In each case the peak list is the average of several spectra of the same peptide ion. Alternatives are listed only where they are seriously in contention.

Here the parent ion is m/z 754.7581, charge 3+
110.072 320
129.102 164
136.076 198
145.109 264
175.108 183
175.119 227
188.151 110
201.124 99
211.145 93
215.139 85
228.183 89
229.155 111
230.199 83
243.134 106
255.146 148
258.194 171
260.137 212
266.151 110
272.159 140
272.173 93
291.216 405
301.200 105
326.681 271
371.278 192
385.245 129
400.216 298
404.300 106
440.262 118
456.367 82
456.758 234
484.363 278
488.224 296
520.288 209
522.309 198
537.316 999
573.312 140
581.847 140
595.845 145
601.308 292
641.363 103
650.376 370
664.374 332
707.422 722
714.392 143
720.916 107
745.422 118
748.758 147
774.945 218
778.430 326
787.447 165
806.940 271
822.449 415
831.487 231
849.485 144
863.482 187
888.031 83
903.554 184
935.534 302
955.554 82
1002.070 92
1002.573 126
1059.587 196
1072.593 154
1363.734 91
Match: (+144.10)-DNNLLGK(+144.10)FHLDGIPPAPR
Est. probability: 99%
Mods: an iTRAQ 4-plex tag on the N-terminus and an iTRAQ 4-plex tag on K7
Chemical formula: C97[13C]6H164N28[15N]2O27
Intensity explained: 60%
Backbone bonds with an ion: 14 of 17
Residues whose order the peaks leave open: G6-K7, P15-A16
Peak annotations: y5 at 537.316, y7 at 707.422, y8 at 822.449, b9(2+) at 664.374, b11(2+) at 778.430, imm(H) at 110.072, y9 at 935.534, b3 at 488.224, b4 at 601.308, b12(2+) at 806.940, tag ion at 145.109, y14(2+) at 831.487, y1 at 175.119, y13(2+) at 774.945, b1 at 260.137, y5-17 at 520.288, b7(2+) at 522.309, b13(2+) at 863.482, y10 at 1072.593, y2-17 at 255.146, prec-18(3+) at 748.758, b8(2+) at 595.845, b5 at 714.392, a4 at 573.312, y17(2+) isotope at 1002.573, y4 at 440.262, int PPA at 266.151, b10(2+) at 720.916, y2 at 272.173, int IP at 211.145, y17(2+) at 1002.070, y15(2+) at 888.031

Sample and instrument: Organism(s): Plasmodium falciparum. Fragmentation = HCD.